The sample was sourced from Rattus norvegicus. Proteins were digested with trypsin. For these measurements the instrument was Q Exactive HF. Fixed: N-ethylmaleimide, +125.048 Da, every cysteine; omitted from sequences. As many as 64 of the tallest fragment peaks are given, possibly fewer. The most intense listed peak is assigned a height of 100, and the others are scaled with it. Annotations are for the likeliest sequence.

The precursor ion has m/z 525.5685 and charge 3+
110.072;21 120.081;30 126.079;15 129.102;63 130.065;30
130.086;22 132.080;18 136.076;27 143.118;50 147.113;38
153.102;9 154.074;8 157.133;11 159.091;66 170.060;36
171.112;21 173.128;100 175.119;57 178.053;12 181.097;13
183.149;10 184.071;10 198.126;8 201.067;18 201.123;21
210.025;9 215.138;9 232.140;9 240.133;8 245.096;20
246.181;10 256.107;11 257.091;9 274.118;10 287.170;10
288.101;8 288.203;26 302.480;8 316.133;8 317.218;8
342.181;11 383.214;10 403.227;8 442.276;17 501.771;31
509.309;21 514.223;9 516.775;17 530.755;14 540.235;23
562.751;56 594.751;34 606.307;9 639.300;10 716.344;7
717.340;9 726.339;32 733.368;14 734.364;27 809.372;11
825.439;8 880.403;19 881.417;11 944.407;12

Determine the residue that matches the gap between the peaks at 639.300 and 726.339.
Difference 87.039, in line with serine (S) (residue mass 87.032).

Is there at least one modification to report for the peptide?
Yes. On the peptide: oxidation on M5 and oxidation on M7.

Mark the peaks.
159.091 is immonium W, 175.119 is y1, 562.751 is y9-CH4SO^2, 594.751 is y9^2, 726.339 is y5, 540.235 is y3, 110.072 is immonium H, 880.403 is y7-CH4SO, 944.407 is y7, 809.372 is y6-CH4SO, 256.107 is b2-H2O, 639.300 is y4, 274.118 is b2, 316.133 is internal-PM[Oxidation]A

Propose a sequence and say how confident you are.
WSLPM[Oxidation]AM[Oxidation]SVCHR (0.99)

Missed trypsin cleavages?
The peptide contains none.

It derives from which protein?
Succinate dehydrogenase cytochrome b560 subunit, mitochondrial (Sdhc, F7FI92), residues 61 to 72.